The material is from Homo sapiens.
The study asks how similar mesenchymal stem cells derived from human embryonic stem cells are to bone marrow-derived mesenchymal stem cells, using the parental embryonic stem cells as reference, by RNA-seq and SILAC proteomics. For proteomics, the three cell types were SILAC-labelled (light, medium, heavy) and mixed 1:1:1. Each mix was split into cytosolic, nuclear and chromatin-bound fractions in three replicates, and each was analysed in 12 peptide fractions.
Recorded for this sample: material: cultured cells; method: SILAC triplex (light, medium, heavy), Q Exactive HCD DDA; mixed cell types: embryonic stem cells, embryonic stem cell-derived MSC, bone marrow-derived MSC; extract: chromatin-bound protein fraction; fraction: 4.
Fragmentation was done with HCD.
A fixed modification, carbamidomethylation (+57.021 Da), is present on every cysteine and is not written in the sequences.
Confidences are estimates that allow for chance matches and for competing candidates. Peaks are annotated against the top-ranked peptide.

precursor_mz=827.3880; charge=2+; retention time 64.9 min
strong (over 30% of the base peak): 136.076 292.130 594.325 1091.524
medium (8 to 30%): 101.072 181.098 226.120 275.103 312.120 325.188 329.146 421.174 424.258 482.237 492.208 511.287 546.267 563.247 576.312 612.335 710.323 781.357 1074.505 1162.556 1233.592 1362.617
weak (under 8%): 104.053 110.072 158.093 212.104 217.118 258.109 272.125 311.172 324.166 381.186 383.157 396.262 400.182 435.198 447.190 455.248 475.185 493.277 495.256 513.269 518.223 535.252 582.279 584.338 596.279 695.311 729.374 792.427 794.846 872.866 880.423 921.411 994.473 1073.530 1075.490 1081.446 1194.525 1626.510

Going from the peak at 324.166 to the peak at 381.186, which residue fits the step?
Gap of 57.020 observed, consistent with residue mass 57.021 for glycine (G).

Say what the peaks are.
y3 +PHA (324.17), y4 +G (381.19), y5 +T (482.24), y6 +N (596.28), y7 +N (710.32), y8 +A (781.36), y9 +V (880.42), y10 +N (994.47), y11 +P (1091.52), y11^2+ (546.27), y12 +A (1162.56), y13 +A (1233.59), b2 +YQ (292.13), b3 +E (421.17), b4 +A (492.21), b5 +A (563.25), y11-H2O (1073.53), y11-NH3 (1074.51), b2-NH3 (275.10), b4-NH3 (475.19), a5 (535.25), int PN (212.10), int QE (258.11), int EAA (272.13), int PNV (311.17), int QEA (329.15), int QEAA (400.18), Q immonium (101.07), H immonium (110.07), Y immonium (136.08)

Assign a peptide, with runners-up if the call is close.
YQEAAPNVANNTGPHA (confidence 99%)

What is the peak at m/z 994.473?
m/z: 994.473 | Ion: y10 | Description: the last 10 residues (NVANNTGPHA), charge 1+

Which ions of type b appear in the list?
b2, b3, b4 and b5.

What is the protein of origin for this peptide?
Catenin delta-1 (CTNND1, O60716), residues 600 to 615.

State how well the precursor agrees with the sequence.
That is an error of +4.3 ppm, since the calculated m/z is 827.3844.